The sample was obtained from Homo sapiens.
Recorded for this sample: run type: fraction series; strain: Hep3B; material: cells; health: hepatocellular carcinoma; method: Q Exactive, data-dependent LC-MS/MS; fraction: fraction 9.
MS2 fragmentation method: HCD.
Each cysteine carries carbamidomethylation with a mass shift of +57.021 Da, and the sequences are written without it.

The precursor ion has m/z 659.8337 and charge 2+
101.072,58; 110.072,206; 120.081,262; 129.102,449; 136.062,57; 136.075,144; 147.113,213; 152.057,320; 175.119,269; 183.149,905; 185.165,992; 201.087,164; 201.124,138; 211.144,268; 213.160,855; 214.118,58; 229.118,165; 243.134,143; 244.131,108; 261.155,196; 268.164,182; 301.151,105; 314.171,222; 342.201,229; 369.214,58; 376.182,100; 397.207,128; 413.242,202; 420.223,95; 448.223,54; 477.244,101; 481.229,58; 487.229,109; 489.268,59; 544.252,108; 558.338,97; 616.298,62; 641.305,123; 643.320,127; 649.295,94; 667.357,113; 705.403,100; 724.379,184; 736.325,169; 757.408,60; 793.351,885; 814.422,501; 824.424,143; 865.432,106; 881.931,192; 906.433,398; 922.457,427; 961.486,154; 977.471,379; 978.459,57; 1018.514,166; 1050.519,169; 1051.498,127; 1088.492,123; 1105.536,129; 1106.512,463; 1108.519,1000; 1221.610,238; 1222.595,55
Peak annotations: y1 147.11, y2 261.16, y3 376.18, y4 489.27, y5 649.30, y6 736.33, y7 793.35, y8 906.43, y9 977.47, y10 1106.51, b2 213.16, b3 342.20, b4 413.24, y1-H2O 129.10, y2-NH3 244.13, y10-H2O 1088.49, a2 185.17, internal LEA 314.17
Proposed sequence: VLEALGSCLN[Deamidated]NK
Est. probability: 0.85
PTMs: deamidation on N10; Formula: C55H95N15O20S; Backbone bonds with an ion: 10 of 11; Protein's organism: Homo sapiens